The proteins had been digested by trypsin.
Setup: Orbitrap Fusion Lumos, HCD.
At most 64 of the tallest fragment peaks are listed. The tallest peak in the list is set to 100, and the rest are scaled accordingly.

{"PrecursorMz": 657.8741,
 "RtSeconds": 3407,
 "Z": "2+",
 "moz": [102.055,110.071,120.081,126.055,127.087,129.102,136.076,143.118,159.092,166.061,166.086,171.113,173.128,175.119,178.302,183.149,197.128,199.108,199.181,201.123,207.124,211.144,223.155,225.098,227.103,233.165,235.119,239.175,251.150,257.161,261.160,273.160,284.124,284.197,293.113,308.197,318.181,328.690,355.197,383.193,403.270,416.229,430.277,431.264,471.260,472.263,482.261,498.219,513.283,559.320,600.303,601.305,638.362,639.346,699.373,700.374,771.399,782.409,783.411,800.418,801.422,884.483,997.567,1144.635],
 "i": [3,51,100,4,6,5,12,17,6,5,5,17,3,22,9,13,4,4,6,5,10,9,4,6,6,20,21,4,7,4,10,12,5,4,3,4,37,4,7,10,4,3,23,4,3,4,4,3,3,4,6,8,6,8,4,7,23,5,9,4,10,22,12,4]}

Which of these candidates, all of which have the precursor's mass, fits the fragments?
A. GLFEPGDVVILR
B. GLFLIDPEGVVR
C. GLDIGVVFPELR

Choice B, GLFLIDPEGVVR.

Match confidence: 0.99
Identified fragments:
102.055: immonium E
120.081: immonium F
143.118: a2
171.113: b2
175.119: y1
199.108: internal PE-CO
227.103: internal PE
233.165: internal LF-CO
257.161: y2-NH3
261.160: internal LF
284.124: internal PEG
318.181: b3
328.690: y6++
383.193: internal PEGV
403.270: a4
430.277: y4
431.264: b4
482.261: internal PEGVV
559.320: y5
638.362: y6-H2O
639.346: y6-NH3
771.399: y7
884.483: y8
997.567: y9
1144.635: y10